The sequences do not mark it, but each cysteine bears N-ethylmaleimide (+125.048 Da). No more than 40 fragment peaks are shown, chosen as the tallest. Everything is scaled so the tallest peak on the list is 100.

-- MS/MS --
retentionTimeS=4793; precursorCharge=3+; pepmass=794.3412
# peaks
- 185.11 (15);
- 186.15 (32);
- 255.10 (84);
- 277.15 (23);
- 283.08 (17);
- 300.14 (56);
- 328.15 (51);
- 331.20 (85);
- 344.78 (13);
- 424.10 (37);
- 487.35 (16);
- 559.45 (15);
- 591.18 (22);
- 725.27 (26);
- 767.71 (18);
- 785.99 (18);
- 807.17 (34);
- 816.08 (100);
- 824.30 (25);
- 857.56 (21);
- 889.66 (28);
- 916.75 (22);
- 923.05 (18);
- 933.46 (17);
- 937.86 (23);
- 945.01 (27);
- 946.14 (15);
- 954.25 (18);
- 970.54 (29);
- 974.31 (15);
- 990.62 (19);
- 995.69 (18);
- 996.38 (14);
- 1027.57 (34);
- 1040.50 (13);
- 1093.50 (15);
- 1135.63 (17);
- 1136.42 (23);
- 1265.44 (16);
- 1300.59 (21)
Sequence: CVFEM(+15.99)PNENDKLNDMEPSK 90%
Chemical formula: C99H153N25O37S3
Cleavages seen: 8 of 18
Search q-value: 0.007
Peaks accounted for: {"a2": 300.14, "b2": 328.15, "y3": 331.20, "y5": 591.18, "b11²⁺": 725.27, "y13²⁺": 767.71, "y14²⁺": 816.08, "y15²⁺": 889.66, "y8": 933.46, "y16-H2O²⁺": 945.01, "y16²⁺": 954.25, "y17²⁺": 1027.57}

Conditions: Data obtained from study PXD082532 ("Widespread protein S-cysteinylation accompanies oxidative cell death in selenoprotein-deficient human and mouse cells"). Organisms in this study: Homo sapiens and Mus musculus. The study asks whether disrupting selenocysteine metabolism upstream of GPX4 drives oxidative cell death, measuring protein S-cysteinylation. PSTK-knockout human HT-1080 cells and Txnrd1-knockout mouse Pfa1 cells were treated with or without buthionine sulfoximine to deplete glutathione, in the presence of liproxstatin-1, and cysteinylated, NEM-capped and unmodified cysteines were quantified in the same run. The peptides come from proteins digested with trypsin. Mass spectrometer Orbitrap Fusion Lumos, fragmentation HCD. Low-resolution MS/MS; allow 0.5 m/z on fragment masses.